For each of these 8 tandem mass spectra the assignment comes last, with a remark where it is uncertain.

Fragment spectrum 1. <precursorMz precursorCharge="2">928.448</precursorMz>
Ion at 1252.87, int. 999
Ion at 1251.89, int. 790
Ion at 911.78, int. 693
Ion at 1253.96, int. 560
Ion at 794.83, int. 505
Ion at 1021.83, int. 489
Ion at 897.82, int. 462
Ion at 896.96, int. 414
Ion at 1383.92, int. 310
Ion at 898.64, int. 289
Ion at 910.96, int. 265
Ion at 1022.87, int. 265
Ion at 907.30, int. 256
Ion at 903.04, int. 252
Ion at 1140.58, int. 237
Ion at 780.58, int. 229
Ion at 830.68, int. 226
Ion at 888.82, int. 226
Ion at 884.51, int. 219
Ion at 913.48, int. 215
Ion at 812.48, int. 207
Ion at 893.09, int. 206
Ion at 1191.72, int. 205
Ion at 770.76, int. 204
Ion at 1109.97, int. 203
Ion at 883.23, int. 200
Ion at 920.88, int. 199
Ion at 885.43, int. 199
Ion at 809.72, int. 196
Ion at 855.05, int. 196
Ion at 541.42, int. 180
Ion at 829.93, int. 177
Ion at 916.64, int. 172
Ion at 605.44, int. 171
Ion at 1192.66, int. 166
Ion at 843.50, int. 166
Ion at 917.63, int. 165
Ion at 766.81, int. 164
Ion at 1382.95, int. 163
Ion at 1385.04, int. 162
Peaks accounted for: y(10) = 1251.89 | y(15)(2+) = 893.09 | b(6) = 605.44
Leading candidate: AM(ox)AALMPIFQFYGHDK (confidence 0.55); alternatively AMAALM(ox)PIFQFYGHDK (confidence 0.35)
These differ only in where the modification sits.
Precursor neutral mass: 1854.881 Da

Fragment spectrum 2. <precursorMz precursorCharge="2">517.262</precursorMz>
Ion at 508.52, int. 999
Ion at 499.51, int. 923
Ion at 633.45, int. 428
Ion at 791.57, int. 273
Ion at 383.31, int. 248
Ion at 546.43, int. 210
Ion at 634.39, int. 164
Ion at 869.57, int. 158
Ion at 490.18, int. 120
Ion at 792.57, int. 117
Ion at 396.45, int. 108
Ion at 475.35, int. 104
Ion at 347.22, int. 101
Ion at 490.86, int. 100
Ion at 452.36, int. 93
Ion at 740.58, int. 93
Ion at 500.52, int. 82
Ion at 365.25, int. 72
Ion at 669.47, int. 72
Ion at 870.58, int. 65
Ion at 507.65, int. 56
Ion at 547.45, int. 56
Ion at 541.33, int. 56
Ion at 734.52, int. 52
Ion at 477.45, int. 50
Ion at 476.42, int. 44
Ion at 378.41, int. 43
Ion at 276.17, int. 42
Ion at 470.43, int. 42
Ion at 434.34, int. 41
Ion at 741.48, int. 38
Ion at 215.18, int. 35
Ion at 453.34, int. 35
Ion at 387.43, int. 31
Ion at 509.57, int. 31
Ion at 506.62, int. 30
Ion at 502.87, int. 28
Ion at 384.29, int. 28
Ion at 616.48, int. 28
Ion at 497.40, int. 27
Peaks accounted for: y(2) = 276.17 | y(3) = 347.22 | y(4) = 475.35 | y(5) = 546.43 | y(6) = 633.45 | y(7) = 734.52 | y(8) = 791.57 | y(8)(2+) = 396.45 | y(6)-17 = 616.48 | b(4)-18 = 383.31 | b(5)-18 = 470.43 | b(6)-18 = 541.33 | b(7)-18 = 669.47 | b(8)-18 = 740.58 | b(9)-18 = 869.57 | a(2) = 215.18 | parent-18(2+) = 508.52 | y(4) M+1 = 476.42 | y(5) M+1 = 547.45 | y(6) M+1 = 634.39 | y(8) M+1 = 792.57
Leading candidate: ELGTSAQAEK (confidence 0.99)
Formula: C42H72N12O18
Theoretical neutral mass: 1032.5088 Da
Intensity explained: 64%
Bonds covered: 7 of 9
Precursor neutral mass: 1032.509 Da

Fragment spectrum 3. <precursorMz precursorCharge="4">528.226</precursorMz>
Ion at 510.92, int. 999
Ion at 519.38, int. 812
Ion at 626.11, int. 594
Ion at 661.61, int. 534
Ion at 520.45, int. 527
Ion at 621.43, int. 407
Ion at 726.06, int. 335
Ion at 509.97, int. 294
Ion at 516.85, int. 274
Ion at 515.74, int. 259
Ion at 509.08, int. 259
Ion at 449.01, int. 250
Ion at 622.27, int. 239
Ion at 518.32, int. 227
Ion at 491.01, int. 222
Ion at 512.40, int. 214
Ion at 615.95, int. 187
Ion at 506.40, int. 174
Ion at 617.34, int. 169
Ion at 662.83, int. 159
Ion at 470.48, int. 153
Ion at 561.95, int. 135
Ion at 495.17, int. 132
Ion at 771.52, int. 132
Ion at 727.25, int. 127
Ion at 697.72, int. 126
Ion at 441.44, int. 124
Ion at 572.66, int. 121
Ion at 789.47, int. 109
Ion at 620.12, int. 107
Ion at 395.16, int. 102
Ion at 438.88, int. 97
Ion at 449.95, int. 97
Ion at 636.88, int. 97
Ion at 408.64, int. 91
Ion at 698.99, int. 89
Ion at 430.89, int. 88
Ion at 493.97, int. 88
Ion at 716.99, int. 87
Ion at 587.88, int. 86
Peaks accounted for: y(11)(2+) = 626.11 | y(12)(2+) = 661.61 | y(13)(2+) = 726.06 | y(17)(3+) = 621.43 | b(9)(2+) = 495.17
Leading candidate: M(ox)TPGEQEAESPHSQEGDHK (confidence 0.90)
Formula: C84H128N26O36S
Theoretical neutral mass: 2108.8705 Da
Intensity explained: 21%
Bonds covered: 5 of 18
Precursor neutral mass: 2108.875 Da

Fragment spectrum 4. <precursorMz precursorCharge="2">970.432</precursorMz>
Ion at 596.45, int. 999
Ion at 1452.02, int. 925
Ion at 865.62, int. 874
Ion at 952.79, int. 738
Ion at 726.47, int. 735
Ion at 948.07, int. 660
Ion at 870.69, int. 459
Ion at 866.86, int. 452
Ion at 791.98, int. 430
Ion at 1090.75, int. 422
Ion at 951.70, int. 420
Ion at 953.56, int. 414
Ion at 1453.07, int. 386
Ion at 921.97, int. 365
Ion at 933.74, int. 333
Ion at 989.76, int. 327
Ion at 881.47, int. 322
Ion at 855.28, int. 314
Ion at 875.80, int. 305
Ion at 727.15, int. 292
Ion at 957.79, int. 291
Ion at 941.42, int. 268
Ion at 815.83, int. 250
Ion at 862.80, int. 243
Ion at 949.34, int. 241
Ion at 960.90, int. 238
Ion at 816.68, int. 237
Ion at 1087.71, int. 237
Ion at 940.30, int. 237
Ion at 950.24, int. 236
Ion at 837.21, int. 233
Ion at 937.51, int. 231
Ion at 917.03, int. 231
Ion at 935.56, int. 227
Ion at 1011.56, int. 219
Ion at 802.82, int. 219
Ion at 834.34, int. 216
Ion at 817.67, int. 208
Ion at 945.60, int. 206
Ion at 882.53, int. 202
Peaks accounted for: y(6) = 875.80 | y(7) = 989.76 | y(8) = 1090.75 | y(11) = 1452.02 | y(11)(2+) = 726.47 | y(12)(2+) = 791.98 | b(8) = 951.70 | b(8)-18 = 933.74 | y(11) M+1 = 1453.07
Leading candidate: DLEMPTYTNQYVM(ox)YR (confidence 0.90)
Formula: C85H126N20O28S2
Theoretical neutral mass: 1938.8492 Da
Intensity explained: 29%
Bonds covered: 5 of 14
Precursor neutral mass: 1938.849 Da

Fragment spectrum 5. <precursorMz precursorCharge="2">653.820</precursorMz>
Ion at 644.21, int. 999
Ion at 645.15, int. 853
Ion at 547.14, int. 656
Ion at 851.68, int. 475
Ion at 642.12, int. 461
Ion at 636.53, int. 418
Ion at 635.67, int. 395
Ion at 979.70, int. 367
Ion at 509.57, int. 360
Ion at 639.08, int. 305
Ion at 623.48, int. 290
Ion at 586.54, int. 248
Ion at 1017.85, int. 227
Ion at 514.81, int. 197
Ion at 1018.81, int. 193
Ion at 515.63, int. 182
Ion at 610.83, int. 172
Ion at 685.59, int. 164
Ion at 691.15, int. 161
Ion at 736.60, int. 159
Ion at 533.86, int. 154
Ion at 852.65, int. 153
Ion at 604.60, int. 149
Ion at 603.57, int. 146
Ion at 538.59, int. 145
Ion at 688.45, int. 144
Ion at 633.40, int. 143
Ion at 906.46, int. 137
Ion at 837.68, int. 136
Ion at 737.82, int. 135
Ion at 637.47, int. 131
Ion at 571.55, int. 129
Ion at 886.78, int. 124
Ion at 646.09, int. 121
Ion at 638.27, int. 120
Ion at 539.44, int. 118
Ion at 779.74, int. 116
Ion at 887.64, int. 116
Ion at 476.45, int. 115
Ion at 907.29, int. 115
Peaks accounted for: y(4) = 476.45 | y(5) = 623.48 | y(6) = 736.60 | y(7) = 851.68 | y(8) = 979.70 | y(9)(2+) = 547.14 | b(5) = 571.55 | y(7) M+1 = 852.65
Leading candidate: DVLQDIM(ox)NNTK (confidence 0.99)
Formula: C53H91N15O21S
Theoretical neutral mass: 1305.6235 Da
Intensity explained: 24%
Bonds covered: 6 of 10
Precursor neutral mass: 1305.625 Da

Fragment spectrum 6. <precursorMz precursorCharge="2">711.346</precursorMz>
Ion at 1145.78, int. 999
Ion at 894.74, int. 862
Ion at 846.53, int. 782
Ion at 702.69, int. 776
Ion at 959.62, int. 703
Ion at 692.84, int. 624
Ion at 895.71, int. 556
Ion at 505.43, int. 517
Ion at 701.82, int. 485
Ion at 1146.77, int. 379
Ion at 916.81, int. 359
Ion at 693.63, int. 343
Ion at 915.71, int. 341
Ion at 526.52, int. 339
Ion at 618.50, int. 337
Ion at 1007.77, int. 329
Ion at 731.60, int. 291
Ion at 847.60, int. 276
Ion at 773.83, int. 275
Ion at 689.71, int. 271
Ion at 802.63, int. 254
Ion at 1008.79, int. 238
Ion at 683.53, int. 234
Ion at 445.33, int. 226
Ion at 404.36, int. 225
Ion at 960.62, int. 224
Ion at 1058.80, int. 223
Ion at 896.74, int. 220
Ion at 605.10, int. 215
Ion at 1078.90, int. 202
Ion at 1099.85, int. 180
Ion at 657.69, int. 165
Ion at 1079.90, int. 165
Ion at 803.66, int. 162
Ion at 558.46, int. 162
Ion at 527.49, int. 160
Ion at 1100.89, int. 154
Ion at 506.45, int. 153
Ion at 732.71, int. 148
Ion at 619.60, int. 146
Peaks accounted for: y(5) = 683.53 | y(6) = 846.53 | y(7) = 959.62 | y(8) = 1058.80 | y(9) = 1145.78 | b(5)-18 = 558.46 | parent-18(2+) = 702.69 | y(6) M+1 = 847.60 | y(7) M+1 = 960.62
Leading candidate: YLSVLYDYEEK (confidence 0.99)
Formula: C67H96N12O22
Theoretical neutral mass: 1420.6762 Da
Intensity explained: 32%
Bonds covered: 5 of 10
Precursor neutral mass: 1420.677 Da

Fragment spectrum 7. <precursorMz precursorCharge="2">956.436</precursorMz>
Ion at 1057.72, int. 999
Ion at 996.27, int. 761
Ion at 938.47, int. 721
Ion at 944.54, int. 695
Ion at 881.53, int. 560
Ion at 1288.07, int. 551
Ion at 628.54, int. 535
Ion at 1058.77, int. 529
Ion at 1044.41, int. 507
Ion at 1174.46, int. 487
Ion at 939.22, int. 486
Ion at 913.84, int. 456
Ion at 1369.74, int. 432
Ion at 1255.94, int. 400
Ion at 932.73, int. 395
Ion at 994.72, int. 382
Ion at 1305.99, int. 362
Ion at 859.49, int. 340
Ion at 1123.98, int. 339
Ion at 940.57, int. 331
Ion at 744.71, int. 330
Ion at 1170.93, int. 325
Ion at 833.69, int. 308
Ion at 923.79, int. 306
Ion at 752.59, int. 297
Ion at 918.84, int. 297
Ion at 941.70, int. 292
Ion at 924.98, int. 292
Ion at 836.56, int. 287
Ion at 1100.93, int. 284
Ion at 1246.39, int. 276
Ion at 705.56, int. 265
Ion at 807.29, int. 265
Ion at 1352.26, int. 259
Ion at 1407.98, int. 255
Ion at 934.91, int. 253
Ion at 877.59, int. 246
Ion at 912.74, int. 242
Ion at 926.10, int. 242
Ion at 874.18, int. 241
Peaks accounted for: y(6) = 752.59 | y(7) = 881.53 | y(8) = 994.72 | y(11) = 1369.74 | b(8) = 918.84
Leading candidate: NVETVFDLLEM(ox)EDGER (confidence 0.90)
Formula: C80H126N20O32S
Theoretical neutral mass: 1910.8568 Da
Intensity explained: 12%
Bonds covered: 4 of 15
Precursor neutral mass: 1910.857 Da

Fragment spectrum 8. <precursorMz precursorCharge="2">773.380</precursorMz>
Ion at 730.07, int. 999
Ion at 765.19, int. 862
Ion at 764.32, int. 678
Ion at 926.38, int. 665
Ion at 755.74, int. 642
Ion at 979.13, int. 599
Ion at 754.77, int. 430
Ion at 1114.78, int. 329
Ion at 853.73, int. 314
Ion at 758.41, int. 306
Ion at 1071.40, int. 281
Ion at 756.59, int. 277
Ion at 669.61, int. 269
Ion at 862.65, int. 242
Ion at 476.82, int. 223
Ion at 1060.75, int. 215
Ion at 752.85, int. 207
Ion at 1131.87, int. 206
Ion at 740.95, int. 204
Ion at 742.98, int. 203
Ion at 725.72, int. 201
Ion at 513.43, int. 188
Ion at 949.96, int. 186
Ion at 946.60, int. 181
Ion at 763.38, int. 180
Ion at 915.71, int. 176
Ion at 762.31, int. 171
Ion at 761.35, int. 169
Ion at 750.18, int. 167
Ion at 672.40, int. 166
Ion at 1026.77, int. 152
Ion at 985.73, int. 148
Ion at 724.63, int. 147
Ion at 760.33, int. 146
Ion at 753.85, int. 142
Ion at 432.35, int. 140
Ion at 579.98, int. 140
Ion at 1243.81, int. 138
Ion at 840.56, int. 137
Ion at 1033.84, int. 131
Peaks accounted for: nothing assigned
Leading candidate: no confident match
Precursor neutral mass: 1544.745 Da

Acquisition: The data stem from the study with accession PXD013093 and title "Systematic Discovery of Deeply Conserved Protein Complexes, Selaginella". The sample analysed here came from Selaginella moellendorffii. The sample: run type: fraction series; material: green tissue; extract: native protein extract, size exclusion chromatography; fraction: SEC fraction 04. Digestion was done with trypsin. Mass spectrometer: Orbitrap Fusion Lumos. Fragment masses are of low resolution, good to about 0.5 m/z.